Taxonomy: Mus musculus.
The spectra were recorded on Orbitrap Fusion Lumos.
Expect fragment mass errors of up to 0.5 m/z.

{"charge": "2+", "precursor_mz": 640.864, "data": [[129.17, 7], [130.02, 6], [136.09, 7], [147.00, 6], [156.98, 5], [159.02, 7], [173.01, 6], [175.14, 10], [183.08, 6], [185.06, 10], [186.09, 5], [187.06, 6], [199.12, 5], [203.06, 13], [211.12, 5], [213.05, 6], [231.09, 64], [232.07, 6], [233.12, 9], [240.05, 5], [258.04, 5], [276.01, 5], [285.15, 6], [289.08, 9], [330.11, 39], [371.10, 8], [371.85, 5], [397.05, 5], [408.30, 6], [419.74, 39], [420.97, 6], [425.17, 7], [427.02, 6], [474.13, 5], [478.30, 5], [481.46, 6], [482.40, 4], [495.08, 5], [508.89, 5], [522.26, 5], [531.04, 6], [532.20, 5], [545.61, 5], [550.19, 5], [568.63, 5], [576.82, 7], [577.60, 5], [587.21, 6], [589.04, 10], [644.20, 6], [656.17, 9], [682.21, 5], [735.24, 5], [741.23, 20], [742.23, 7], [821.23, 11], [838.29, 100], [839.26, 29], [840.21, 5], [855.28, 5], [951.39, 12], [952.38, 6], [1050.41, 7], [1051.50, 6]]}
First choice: unassigned
Measured neutral mass: 1279.713 Da